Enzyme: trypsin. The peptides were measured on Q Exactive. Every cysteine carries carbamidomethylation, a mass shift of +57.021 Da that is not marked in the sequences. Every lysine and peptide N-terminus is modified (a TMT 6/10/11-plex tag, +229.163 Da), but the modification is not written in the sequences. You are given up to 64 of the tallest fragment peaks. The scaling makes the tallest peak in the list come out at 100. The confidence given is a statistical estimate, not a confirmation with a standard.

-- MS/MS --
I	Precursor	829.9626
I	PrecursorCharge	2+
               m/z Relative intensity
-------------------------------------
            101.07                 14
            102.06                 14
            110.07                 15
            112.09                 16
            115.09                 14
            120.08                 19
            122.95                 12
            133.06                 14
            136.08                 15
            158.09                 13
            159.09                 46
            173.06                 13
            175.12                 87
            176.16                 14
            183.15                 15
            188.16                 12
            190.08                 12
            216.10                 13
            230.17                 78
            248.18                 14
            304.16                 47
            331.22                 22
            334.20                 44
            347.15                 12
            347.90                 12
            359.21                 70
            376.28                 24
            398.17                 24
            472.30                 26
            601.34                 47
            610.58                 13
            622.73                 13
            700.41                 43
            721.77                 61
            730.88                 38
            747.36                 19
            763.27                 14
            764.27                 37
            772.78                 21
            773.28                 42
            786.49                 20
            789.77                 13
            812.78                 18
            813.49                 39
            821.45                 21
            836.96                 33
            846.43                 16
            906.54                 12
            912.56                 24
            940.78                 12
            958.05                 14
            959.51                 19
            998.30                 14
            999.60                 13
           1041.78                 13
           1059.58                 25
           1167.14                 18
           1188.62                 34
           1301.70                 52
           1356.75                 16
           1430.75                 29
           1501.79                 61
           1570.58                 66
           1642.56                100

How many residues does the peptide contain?
12 residues long.

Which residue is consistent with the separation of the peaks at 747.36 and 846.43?
They sit 99.07 apart, and that matches valine (V) (residue mass 99.07).

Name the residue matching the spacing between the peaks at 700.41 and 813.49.
The gap is 113.08, which matches leucine or isoleucine (L/I), residue mass 113.08.

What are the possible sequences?
ELEVLVSQVEER
Probability correct: 99%

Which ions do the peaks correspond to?
101.07 [Imm-Q], 102.06 [Imm-E], 112.09 [Imm-R-NH3], 158.09 [y1-NH3], 175.12 [y1], 230.17 [intact tag], 304.16 [y2], 331.22 [a1], 359.21 [b1], 472.30 [b2], 601.34 [b3], 700.41 [b4], 747.36 [y6], 813.49 [b5], 821.45 [precursor-NH3^2], 846.43 [y7], 912.56 [b6], 959.51 [y8], 999.60 [b7]

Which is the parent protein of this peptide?
protein acetyllysine N-acetyltransferase (NEMVEDRAFT_v1g176429, A7T2R8), residues 50 to 61.

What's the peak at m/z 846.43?
The peak at m/z 846.43 is y7: the last 7 residues (VSQVEER), charge 1+.